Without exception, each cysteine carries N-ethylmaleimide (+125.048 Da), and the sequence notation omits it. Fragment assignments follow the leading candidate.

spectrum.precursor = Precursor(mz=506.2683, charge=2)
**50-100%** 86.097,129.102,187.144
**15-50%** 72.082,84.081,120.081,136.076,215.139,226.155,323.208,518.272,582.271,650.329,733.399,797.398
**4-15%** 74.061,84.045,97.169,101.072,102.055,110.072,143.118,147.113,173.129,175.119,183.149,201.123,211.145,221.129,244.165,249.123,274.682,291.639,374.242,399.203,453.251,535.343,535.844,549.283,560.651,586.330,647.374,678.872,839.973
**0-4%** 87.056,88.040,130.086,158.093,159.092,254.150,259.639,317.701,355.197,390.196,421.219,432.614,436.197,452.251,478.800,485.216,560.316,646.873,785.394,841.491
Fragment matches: 175.119 y(1) +R; 436.197 y(3) +M(ox)N; 549.283 y(4) +L; 650.329 y(5) +T; 797.398 y(6) +F; 399.203 y(6)(2+); 215.139 b(2) +TI; 158.093 y(1)-17; 586.330 y(5)-64; 733.399 y(6)-64; 390.196 y(6)-18(2+); 74.061 a(1); 187.144 a(2); 221.129 int FT-28; 249.123 int FT; 86.097 imm. L/I; 87.056 imm. N; 120.081 imm. F
Best match: TIFTLM(ox)NR - firm
Chemical formula: C44H74N12O13S | Calculated mass: 1010.5219 Da | Mass error: +0.1 ppm | Explained intensity: 50% | Bonds covered: 5 of 7 | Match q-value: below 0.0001 | From protein: LD23647p (Dmel\CG5787, Q9VK59) | Position in protein: 844-851 | Species: Drosophila melanogaster | Precursor neutral mass: 1010.522 Da | Residues the ladder does not order: T1-I2, M6-N7

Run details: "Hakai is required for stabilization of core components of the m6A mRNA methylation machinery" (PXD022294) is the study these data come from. The origin of the sample is Drosophila melanogaster. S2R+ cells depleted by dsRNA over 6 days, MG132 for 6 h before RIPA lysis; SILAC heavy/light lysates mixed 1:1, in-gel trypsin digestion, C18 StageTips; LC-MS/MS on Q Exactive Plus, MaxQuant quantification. Sample details: strain: S2R+; material: cells; genotype: control knockdown (lacZ dsRNA). Digestion enzyme: trypsin. Instrument = Q Exactive Plus; fragmentation = HCD.